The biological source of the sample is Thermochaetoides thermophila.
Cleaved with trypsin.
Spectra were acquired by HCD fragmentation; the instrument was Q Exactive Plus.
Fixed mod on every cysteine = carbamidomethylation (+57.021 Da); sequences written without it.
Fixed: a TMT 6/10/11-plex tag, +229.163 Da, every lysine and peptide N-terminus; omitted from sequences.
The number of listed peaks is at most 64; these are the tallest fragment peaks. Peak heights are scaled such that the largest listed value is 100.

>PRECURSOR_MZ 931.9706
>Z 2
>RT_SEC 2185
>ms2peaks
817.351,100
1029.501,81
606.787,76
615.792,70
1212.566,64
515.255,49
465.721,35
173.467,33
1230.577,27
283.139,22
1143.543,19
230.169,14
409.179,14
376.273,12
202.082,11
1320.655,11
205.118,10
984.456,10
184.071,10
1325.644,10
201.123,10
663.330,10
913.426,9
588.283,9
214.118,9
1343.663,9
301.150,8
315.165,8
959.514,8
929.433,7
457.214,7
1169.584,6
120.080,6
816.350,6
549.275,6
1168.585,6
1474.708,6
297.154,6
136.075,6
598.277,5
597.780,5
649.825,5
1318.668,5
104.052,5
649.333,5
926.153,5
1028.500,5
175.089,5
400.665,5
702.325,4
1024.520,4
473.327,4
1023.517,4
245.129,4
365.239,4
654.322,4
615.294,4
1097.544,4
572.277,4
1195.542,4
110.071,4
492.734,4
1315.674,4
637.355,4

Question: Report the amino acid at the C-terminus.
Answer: Valine, V.

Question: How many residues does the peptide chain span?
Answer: 15 amino acid residues.

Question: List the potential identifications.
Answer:
- ENDNDIVNSIMALSV [secure, 99%]

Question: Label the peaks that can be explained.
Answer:
immonium M	104.052
y2	205.118
intact tag	230.169
internal VNS-H2O	283.139
internal NSI-H2O	297.154
internal VNS	301.150
internal NSI	315.165
b3	588.283
b4	702.325
b5	817.351
b7	1029.501
b8	1143.543
b9-H2O	1212.566
b9	1230.577
a10	1315.674
b10-H2O	1325.644
b10	1343.663
b11	1474.708

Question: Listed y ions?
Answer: y2.

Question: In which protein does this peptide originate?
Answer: Nascent polypeptide-associated complex subunit alpha (CTHT_0014480, G0S1Q9, Chaetomium thermophilum), residues 188 to 202.